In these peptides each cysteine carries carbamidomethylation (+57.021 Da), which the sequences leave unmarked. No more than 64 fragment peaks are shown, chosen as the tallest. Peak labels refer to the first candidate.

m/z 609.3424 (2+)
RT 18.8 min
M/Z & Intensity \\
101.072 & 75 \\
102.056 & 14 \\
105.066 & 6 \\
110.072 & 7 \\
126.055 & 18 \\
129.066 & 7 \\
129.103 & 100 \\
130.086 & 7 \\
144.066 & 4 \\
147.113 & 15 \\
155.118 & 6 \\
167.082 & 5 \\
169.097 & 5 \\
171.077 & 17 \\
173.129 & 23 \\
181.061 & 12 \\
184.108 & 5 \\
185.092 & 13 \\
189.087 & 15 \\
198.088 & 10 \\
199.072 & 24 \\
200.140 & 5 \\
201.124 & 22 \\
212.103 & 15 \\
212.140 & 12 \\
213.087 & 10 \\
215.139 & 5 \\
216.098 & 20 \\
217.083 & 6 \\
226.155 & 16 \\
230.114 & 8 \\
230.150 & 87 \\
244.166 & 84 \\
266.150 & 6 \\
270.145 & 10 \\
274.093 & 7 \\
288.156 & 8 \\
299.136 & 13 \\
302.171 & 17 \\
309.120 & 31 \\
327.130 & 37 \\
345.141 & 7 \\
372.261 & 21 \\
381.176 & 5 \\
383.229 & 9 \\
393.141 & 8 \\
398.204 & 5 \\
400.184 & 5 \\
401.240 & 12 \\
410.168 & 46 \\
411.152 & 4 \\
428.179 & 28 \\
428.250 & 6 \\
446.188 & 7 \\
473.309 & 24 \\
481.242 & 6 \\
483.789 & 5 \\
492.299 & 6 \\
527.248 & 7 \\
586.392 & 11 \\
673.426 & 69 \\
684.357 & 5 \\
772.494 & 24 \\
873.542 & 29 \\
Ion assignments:
- 101.072: Imm-Q
- 102.056: a1
- 129.103: y1-18
- 130.086: y1-17
- 147.113: y1
- 189.087: a2
- 199.072: b2-18
- 217.083: b2
- 226.155: y2-18
- 244.166: y2
- 270.145: int(TVS-18)
- 288.156: int(TVS)
- 302.171: int(SIT)
- 327.130: b3-18
- 345.141: b3
- 372.261: y3
- 401.240: int(TVSI)
- 428.179: b4-18
- 446.188: b4
- 473.309: y4
- 492.299: y9-18^2+
- 527.248: b5-18
- 586.392: y5
- 673.426: y6
- 772.494: y7
- 873.542: y8
Likeliest peptide: ESQTVSITKPK, probability 99%
Explained intensity: 58%
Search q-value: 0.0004
Order not fixed by the main ion series: E1-S2

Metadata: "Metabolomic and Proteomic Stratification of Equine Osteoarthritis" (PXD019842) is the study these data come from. Sample from Equus caballus. Proteins were digested with trypsin. Instrument used: Q Exactive.